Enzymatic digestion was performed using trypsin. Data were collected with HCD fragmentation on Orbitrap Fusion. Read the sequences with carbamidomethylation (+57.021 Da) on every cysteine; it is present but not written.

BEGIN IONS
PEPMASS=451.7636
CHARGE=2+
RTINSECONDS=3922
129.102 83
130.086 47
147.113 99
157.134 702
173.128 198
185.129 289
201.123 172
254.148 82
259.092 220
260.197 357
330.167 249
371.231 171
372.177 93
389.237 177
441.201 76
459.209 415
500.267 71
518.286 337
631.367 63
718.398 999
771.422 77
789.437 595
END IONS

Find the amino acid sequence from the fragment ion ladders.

The precursor ion at m/z 451.7636 carries charge 2+, so its neutral mass is 901.513 Da.

y series | from C-terminus | start H2O + H+ (19.018):
y1 147.113: +128.095 = K
y2 260.197: +113.084 = L/I
y3 389.237: +129.040 = E
y4 518.286: +129.049 = E
y5 631.367: +113.081 = L/I
y6 718.398: +87.031 = S
y7 789.437: +71.039 = A
Final y -> MH+: 113.08 = L/I

This spectrum was matched to LASLEELK, which has a computed mass of 901.512 Da. Note that the steps do not separate L from I.

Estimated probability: 99%
What each peak is:
129.102: y1-H2O
130.086: y1-NH3
147.113: y1
157.134: a2
173.128: internal SL-CO
185.129: b2
201.123: internal SL
254.148: b3-H2O
259.092: internal EE
260.197: y2
330.167: internal SLE
371.231: y3-H2O
372.177: internal LEE
389.237: y3
459.209: internal SLEE
500.267: y4-H2O
518.286: y4
631.367: y5
718.398: y6
771.422: y7-H2O
789.437: y7